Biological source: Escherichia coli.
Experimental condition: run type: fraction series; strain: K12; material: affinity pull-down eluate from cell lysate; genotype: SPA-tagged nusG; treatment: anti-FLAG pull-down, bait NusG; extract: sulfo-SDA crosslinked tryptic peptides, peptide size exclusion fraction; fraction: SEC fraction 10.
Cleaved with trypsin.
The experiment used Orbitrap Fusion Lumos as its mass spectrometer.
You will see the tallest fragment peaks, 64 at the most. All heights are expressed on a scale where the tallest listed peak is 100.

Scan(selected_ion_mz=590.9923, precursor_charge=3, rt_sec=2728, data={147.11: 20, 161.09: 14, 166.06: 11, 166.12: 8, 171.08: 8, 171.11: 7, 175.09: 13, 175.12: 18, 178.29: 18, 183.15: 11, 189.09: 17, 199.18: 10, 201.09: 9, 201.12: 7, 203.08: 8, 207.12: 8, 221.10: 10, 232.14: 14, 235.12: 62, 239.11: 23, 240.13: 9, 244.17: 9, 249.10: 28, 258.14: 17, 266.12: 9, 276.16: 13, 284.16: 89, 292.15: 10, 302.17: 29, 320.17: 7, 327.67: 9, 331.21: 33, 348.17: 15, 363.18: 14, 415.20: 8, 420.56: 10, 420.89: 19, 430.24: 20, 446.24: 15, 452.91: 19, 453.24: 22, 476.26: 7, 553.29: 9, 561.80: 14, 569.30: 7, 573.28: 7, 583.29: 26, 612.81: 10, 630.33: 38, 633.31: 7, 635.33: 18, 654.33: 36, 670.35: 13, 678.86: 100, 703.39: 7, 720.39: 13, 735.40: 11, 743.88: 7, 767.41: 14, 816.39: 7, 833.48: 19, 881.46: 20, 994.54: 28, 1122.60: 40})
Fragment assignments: 161.09 is a2, 171.08 is b2-18, 175.12 is y1, 189.09 is b2, 201.12 is SL internal, 207.12 is PH-28 internal, 232.14 is y2, 235.12 is PH internal, 266.12 is HQ internal, 284.16 is b3-18, 292.15 is y5^2+, 302.17 is b3, 327.67 is y6^2+, 331.21 is y3, 363.18 is PHQ internal, 446.24 is y4, 476.26 is IPHQ internal, 553.29 is y10-17^2+, 561.80 is y10^2+, 583.29 is y5, 630.33 is y11^2+, 654.33 is y6, 670.35 is y12-17^2+, 678.86 is y12^2+, 703.39 is PHQLNI internal, 735.40 is y13^2+, 767.41 is y7, 881.46 is y8, 994.54 is y9, 1122.60 is y10
Rank 1: TSLIPHQLNIAHDVGR (confident, 99%)
Modifications: none
Intensity explained: 62%
From protein: RNA polymerase-associated protein RapA (rapA, P60241)
Protein positions: 152-167